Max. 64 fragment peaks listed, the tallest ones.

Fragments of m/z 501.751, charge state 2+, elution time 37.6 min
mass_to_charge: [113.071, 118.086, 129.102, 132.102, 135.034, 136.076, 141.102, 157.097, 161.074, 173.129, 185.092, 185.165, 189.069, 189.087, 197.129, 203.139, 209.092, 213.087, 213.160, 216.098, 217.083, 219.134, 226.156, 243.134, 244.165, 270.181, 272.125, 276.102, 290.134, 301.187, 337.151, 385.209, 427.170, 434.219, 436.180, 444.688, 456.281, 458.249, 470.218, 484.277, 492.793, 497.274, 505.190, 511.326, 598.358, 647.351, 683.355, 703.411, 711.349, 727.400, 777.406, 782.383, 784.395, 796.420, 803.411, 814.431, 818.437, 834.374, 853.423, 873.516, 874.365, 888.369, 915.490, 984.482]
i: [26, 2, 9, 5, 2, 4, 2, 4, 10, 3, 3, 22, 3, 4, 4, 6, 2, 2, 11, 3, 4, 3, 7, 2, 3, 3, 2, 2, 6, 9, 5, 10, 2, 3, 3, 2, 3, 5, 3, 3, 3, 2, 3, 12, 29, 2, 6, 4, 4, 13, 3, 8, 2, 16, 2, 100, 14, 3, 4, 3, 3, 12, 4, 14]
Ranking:
  GMSESPIGPK - very high
Formula: C42H71N11O15S; Calculated mass: 1001.4852 Da; Bond coverage: 6 of 9; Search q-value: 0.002; Species: Homo sapiens; Observed mass: 1001.487 Da
Fragment ions: [(244.165, "y2"), (301.187, "y3"), (511.326, "y5"), (598.358, "y6"), (727.400, "y7"), (814.431, "y8"), (189.069, "b2"), (276.102, "b3"), (129.102, "y1-H2O"), (226.156, "y2-H2O"), (796.420, "y8-H2O"), (161.074, "a2"), (157.097, "int(SP-CO)"), (185.092, "int(SP)"), (189.087, "int(SE-CO)"), (217.083, "int(SE)")]

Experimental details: Sample from Homo sapiens. Recorded for this sample: material: primary tumor tissue (colon); clinical group: colorectal adenocarcinoma; extract: HLA class I peptides (W6/32 immunoprecipitation). Keep in mind that nobody digested this sample with a protease before measuring it. Analysis was carried out on Orbitrap Ascend.